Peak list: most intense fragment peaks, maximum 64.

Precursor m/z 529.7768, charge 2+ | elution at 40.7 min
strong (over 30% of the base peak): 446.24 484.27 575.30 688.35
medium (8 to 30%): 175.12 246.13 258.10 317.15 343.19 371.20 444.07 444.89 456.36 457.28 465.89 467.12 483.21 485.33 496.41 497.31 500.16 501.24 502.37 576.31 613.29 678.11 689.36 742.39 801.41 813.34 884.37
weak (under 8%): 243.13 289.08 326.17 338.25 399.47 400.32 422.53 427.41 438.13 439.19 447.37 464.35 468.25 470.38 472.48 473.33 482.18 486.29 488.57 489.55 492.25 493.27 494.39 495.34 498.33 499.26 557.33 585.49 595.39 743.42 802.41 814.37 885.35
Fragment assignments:
175.12 y1
246.13 y2
317.15 y3
446.24 y4
575.30 y5
688.35 y6
801.41 y7
465.89 y8 2+
501.24 y9 2+
258.10 b3
371.20 b4
484.27 b5
613.29 b6
742.39 b7
813.34 b8
884.37 b9
557.33 y5-H2O
595.39 b6-H2O
343.19 a4
447.37 y4 13C
485.33 b5 13C
576.31 y5 13C
689.36 y6 13C
802.41 y7 13C
814.37 b8 13C
885.35 b9 13C
Top hit: GAEILEEAAR
Confidence: secure
Alternatives: -
Chemical formula: C44H75N13O17
Precursor mass error: -1.3 ppm
Share of listed intensity explained: 67%
Cleavages seen: 9 of 9
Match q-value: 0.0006
Taxon: Trypanosoma cruzi

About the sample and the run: organism=Trypanosoma cruzi Dm28c. Recorded for this sample: strain: Dm28c; treatment: pull-down bait TcSub2. Peptides were generated by digestion with trypsin. The data come from LTQ Orbitrap XL ETD. Fragment tolerance: 0.5 m/z.